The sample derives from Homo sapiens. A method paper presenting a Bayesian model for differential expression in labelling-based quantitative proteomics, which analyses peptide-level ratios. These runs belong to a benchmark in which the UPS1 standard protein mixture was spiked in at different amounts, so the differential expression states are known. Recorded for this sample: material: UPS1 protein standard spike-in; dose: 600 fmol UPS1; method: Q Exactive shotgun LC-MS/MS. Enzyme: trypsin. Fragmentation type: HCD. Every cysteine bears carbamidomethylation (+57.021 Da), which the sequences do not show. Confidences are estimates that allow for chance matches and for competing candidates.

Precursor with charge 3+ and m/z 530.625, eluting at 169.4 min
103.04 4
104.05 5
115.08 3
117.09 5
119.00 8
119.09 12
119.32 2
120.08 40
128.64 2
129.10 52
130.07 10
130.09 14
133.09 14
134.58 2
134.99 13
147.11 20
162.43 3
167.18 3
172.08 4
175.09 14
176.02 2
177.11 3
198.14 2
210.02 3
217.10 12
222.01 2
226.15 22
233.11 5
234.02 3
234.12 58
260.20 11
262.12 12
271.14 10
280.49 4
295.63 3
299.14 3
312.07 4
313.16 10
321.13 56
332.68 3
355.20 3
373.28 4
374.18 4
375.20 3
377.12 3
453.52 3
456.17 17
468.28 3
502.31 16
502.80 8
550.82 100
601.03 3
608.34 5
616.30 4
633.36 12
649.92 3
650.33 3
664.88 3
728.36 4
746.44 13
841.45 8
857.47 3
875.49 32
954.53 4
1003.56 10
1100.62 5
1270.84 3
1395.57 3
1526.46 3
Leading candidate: NFLDPKELMELLK [0.99]
Modified residues: none; Formula: C73H120N16O21S; Matched intensity: 56%; Protein's organism: Homo sapiens
Interpreted peaks:
147.11  y(1)
260.20  y(2)
373.28  y(3)
633.36  y(5)
746.44  y(6)
875.49  y(7)
550.82  y(9)++
608.34  y(10)++
664.88  y(11)++
262.12  b(2)
375.20  b(3)
129.10  y(1)-H2O
130.09  y(1)-NH3
857.47  y(7)-H2O
234.12  a(2)
226.15  int PK
355.20  int PKE
374.18  int ELM
468.28  int PKEL
104.05  immonium M
120.08  immonium F